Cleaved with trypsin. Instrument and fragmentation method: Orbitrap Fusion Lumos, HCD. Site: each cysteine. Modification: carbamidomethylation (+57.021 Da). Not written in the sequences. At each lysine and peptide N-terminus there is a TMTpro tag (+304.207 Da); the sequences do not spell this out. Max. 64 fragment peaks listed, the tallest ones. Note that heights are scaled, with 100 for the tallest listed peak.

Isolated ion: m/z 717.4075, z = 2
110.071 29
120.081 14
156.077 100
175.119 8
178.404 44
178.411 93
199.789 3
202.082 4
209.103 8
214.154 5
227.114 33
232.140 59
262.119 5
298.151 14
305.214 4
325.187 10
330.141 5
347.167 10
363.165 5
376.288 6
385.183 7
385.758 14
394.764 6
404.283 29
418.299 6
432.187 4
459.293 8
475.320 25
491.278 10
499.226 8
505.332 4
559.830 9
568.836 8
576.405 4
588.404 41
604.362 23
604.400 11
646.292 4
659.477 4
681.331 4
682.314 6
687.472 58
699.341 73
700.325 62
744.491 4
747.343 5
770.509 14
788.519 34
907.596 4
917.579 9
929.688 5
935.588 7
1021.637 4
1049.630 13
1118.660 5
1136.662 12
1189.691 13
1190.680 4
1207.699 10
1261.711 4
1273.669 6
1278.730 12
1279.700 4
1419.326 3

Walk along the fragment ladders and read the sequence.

The precursor at m/z 717.4075, charge 2+, has a neutral mass of 1432.800 Da.

In the y series, reading runs from the C-terminus and begins at water plus a proton (19.018):
y1 156.077: +137.059 = H
y2 227.114: +71.037 = A
y3 298.151: +71.037 = A
y4 385.183: +87.032 = S
y5 499.226: +114.043 = N
y6 646.292: +147.066 = F
y7 747.343: +101.051 = T
End of the y ladder to MH+: 686.46 = a gap (residues unknown)

b series (read from the N-terminus; start 1.007, a proton):
b1 404.283: +403.276 = V with the terminal +304.21
b2 475.320: +71.037 = A
b3 588.404: +113.084 = L/I
b4 687.472: +99.068 = V
b5 788.519: +101.047 = T
b6 935.588: +147.069 = F
b7 1049.630: +114.042 = N
b8 1136.662: +87.032 = S
b9 1207.699: +71.037 = A
b10 1278.730: +71.031 = A
Remaining mass between the last b ion and MH+ - H2O: 137.07 = H

Calculated mass 1432.800 Da; matched peptide VALVTFNSAAH. The steps do not tell L from I, so the letters chosen there are not shown by the ladders.

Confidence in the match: firm, 99%
Peak identities:
y1: 156.08
b4: 687.47
b3: 588.40
b5: 788.52
y2: 227.11
b1: 404.28
imm H: 110.07
b2: 475.32
b5-H2O: 770.51
imm F: 120.08
y3: 298.15
b7: 1049.63
b9-H2O: 1189.69
b10: 1278.73
b8: 1136.66
b9: 1207.70
b6-H2O: 917.58
y2-H2O: 209.10
y5: 499.23
y4: 385.18
b6: 935.59
a1: 376.29
y7: 747.34
TFN internal: 363.17
FN internal: 262.12
b8-H2O: 1118.66
NS internal: 202.08
a7: 1021.64
b10-NH3: 1261.71
y6: 646.29
a4: 659.48
a6: 907.60
tag ion: 305.21
b9-NH3: 1190.68